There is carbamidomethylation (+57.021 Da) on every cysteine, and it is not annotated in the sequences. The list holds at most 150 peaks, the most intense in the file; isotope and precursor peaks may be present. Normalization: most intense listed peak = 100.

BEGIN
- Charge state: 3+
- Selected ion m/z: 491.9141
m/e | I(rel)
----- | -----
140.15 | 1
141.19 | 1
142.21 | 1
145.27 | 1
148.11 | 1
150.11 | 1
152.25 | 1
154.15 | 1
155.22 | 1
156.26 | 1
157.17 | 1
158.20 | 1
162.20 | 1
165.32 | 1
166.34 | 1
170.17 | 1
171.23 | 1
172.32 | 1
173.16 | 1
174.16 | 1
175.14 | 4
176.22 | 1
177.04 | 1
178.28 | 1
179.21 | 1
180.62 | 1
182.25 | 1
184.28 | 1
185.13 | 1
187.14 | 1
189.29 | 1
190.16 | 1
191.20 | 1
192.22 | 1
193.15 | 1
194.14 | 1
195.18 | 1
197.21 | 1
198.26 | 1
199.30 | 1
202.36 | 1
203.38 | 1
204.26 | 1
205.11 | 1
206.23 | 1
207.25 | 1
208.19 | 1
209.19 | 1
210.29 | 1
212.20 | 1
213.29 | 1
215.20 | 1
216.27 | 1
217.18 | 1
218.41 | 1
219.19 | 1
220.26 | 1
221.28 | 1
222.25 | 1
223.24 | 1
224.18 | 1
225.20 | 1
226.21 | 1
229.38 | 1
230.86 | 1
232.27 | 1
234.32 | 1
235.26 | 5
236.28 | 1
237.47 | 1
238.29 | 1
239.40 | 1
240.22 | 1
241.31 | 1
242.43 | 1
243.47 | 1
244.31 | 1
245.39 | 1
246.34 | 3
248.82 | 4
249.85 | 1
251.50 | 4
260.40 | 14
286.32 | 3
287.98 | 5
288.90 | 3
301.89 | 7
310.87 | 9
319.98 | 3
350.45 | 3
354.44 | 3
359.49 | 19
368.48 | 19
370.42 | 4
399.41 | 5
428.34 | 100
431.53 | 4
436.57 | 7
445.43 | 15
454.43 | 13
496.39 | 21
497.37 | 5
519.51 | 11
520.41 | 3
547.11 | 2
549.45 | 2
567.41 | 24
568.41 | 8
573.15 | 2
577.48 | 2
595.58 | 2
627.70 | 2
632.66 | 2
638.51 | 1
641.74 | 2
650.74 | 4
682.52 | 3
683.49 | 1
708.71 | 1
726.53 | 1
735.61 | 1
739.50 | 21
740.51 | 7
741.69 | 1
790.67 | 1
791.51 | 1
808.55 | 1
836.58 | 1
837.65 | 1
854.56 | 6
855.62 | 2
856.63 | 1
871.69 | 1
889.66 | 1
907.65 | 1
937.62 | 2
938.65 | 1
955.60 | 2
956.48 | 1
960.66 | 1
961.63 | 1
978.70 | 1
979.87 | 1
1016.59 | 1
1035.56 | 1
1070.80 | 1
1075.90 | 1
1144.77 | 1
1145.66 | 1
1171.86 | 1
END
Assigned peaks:
175.14 → y1 +R
399.41 → y3 +SH
496.39 → y4 +P
248.82 → y4(2+)
567.41 → y5 +A
682.52 → y6 +D
739.50 → y7 +G
370.42 → y7(2+)
854.56 → y8 +N[+0.9840]
595.58 → y11(2+) +PHT
519.51 → b4
260.40 → b4(2+)
310.87 → b5(2+) +T
368.48 → b6(2+) +N[+0.9840]
454.43 → b8(2+) +GD
445.43 → b8-H2O(2+)
354.44 → a3
359.49 → b6-H2O(2+) or b10(3+)
497.37 → y4 13C
520.41 → b4 13C
568.41 → y5 13C
683.49 → y6 13C
740.51 → y7 13C
855.62 → y8 13C
Match: RKPHTN[+0.9840]GDAPSHR - very strong, 99%
PTMs: deamidation on N6
Molecular formula: C60H96N24O20
Error: -1.9 ppm
Source protein: TBC1 domain family member 15 (TBC1D15, Q8TC07)
Residues: 108-120
Neutral mass: 1472.720 Da

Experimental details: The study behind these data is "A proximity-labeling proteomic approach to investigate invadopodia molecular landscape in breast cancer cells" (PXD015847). Origin (species): Homo sapiens. The sample: strain: MDA-MB-231; material: cells; extract: avidin pulldown of biotinylated proteins. Protein cleavage by trypsin. Instrument | LTQ Orbitrap Velos. Fragment tolerance: 0.5 m/z.